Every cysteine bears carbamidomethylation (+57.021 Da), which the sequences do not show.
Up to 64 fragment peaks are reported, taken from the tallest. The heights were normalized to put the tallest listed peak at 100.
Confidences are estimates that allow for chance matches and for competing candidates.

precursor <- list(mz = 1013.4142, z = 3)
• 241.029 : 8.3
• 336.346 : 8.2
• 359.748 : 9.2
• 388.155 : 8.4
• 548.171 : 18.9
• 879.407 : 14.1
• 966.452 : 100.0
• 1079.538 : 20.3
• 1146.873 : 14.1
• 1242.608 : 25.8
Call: SCDNAPDSTATADDCNTYLSGCTLDSVK
P(correct): 60%
Competing matches: none
Ion assignments: y8 at 879.407 | y9 at 966.452 | y10 at 1079.538 | y11 at 1242.608 | b5 at 548.171

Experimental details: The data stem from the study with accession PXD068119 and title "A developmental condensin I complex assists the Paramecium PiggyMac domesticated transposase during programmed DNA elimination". The sample was obtained from Paramecium tetraurelia. Enzymatic digestion was performed using trypsin. Analysis was carried out on timsTOF Pro 2.